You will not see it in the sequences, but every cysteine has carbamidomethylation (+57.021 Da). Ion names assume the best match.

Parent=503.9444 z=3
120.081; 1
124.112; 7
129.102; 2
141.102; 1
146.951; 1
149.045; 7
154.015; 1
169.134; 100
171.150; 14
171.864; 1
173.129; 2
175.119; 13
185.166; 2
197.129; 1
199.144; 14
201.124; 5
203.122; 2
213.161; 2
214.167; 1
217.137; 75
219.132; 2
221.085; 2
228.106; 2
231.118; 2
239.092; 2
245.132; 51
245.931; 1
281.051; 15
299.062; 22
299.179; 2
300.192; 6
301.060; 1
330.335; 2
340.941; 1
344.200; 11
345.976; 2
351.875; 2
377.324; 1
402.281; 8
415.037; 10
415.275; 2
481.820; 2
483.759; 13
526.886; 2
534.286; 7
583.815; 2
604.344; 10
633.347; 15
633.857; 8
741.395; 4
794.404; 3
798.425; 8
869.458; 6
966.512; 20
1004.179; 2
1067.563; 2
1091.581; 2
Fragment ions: 175.119 y1; 402.281 y3; 604.344 y5; 741.395 y6; 798.425 y7; 869.458 y8; 966.512 y9; 483.759 y9^2; 1067.563 y10; 534.286 y10^2; 583.815 y11^2; 633.347 y12^2; 245.132 b2; 344.200 b3; 217.137 a2; 171.150 int. VV-28; 173.129 int. VT-28; 199.144 int. VV; 201.124 int. VT; 203.122 int. MV-28; 231.118 int. MV; 300.192 int. VVT
Rank 1: LMVVTPAGHSDVKR
Confidence: 99%
Modifications: none; Monoisotopic mass: 1508.8133 Da; Mass error: -1.3 ppm; Cleavages seen: 10 of 13; Protein match: General transcription factor IIH subunit 4 (GTF2H4, Q92759)

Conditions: Derived from Homo sapiens. Enzyme: trypsin. Tandem mass spectra were obtained by HCD.